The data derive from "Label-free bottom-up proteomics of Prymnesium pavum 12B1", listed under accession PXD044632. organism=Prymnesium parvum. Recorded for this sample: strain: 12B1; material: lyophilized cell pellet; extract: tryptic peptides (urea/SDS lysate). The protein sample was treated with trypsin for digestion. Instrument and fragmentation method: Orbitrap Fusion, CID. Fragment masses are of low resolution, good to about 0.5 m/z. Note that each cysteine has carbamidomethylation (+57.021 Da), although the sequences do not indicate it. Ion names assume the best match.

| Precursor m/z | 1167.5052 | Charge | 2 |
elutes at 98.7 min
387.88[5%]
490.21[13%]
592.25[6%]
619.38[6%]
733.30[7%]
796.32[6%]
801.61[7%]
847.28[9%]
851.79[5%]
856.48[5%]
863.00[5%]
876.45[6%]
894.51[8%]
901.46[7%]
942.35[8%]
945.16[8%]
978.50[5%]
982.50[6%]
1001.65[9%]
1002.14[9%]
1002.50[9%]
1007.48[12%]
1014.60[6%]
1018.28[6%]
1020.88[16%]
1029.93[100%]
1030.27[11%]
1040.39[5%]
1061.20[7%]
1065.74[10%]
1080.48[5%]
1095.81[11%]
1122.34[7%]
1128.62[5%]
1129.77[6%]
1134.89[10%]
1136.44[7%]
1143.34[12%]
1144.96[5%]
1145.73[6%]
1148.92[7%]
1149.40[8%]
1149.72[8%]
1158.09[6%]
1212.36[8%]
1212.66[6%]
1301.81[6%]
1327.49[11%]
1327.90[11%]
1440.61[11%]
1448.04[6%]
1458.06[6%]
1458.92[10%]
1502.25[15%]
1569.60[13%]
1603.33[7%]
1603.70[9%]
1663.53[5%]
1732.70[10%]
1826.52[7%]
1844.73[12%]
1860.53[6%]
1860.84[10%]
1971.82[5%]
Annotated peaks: 490.21 = y4 | 1212.36 = y10 | 1327.49 = y11 +D | 1440.61 = y12 +L | 1603.70 = y13 +Y | 1732.70 = y14 +E | 1860.84 = y16 +GA | 1029.93 = y18^2 +PT | 894.51 = b8 | 1007.48 = b9 +L | 1844.73 = b16 | 1020.88 = y18-H2O^2 | 876.45 = b8-H2O
Likeliest peptide: FQPTGAEYLDFDTEETPDMK [high]
PTMs: none; Chemical formula: C103H148N22O38S; Precursor error: -3.7 ppm; Explained intensity: 38%; Source protein: NAD(P)-binding domain-containing protein (AB1Y20_014937, A0AB34JZ81); Protein's organism: Prymnesium parvum; Measured neutral mass: 2332.996 Da; Residues the ladder does not order: F1-Q2, P3-T4, G5-A6, F11-T16, P17-K20